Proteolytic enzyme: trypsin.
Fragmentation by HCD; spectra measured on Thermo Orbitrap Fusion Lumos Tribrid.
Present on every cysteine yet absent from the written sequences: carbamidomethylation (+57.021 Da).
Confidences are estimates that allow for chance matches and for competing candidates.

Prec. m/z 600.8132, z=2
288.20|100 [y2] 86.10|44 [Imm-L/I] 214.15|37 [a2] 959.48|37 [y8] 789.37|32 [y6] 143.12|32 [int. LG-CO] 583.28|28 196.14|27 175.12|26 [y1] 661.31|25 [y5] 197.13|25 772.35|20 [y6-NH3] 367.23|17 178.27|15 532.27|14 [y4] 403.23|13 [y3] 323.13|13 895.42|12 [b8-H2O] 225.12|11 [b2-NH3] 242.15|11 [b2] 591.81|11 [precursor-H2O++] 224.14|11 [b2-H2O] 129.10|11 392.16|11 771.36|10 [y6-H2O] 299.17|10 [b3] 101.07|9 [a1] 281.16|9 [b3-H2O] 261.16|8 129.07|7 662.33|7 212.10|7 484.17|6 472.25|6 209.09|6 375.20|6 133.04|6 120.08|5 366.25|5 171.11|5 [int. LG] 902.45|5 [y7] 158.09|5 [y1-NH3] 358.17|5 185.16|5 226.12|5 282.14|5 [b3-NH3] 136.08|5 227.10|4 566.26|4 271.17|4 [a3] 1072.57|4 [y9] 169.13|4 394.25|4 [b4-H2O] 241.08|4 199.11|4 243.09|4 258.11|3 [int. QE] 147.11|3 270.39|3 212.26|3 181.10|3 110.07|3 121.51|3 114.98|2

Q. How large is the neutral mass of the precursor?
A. 1199.612 Da, the result of (m/z minus 1.00728) times 2.

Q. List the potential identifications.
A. QLGIQEEDLR (almost certain)

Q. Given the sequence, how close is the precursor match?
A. From the calculated m/z, 600.8146, an error of -2.3 ppm follows.

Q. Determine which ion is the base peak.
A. Ion: y2. m/z: 288.20. Corresponds to the last 2 residues (LR), charge 1+.

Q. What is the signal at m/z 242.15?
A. At m/z 242.15: b2, corresponding to the first 2 residues (QL), charge 1+.